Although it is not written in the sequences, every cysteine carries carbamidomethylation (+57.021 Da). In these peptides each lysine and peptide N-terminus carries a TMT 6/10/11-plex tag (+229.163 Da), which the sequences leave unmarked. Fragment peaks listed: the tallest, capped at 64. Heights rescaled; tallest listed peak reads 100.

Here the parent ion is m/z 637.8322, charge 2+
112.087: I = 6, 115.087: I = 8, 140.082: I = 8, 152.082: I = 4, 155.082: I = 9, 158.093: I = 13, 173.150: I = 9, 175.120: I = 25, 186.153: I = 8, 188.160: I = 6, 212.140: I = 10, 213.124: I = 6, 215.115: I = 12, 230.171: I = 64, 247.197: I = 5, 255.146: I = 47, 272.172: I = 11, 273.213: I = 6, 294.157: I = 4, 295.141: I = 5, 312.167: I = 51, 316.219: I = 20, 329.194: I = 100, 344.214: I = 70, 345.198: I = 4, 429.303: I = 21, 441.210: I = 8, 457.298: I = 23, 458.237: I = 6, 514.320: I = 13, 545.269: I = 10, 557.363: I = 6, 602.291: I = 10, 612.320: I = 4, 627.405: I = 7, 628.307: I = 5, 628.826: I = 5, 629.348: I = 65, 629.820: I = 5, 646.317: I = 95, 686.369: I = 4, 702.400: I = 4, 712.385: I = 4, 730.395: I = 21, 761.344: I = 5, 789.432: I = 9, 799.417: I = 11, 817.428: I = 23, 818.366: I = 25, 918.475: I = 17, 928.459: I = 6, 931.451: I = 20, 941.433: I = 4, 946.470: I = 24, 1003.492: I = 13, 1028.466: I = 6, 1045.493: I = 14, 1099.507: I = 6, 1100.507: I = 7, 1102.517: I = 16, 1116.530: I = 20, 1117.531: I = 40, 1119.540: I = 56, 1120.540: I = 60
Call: NIGN[Deamidated]TSEGPR
Match confidence: 0.99
PTMs: deamidation on N4; Calculated mass: 1273.6465 Da; Mass error: +2.6 ppm; Backbone bonds with an ion: 9 of 9; Measured neutral mass: 1273.650 Da; Order taken from the database: none
Interpreted peaks:
175.120 → y1
272.172 → y2
329.194 → y3
458.237 → y4
545.269 → y5
646.317 → y6
761.344 → y7
818.366 → y8
931.451 → y9
344.214 → b1
457.298 → b2
514.320 → b3
629.348 → b4
730.395 → b5
817.428 → b6
946.470 → b7
1003.492 → b8
158.093 → y1-NH3
255.146 → y2-NH3
312.167 → y3-NH3
441.210 → y4-NH3
628.307 → y6-H2O
612.320 → b4-NH3
712.385 → b5-H2O
799.417 → b6-H2O
928.459 → b7-H2O
316.219 → a1
429.303 → a2
702.400 → a5
789.432 → a6
918.475 → a7
628.826 → parent-H2O^2+
155.082 → int GP
112.087 → immonium R-NH3
230.171 → cleaved tag

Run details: The sample derives from Mus musculus. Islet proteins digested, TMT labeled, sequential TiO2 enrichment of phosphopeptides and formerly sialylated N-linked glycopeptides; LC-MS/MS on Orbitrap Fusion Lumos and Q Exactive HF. Sample details: strain: C57BL/6J; material: pancreatic islets.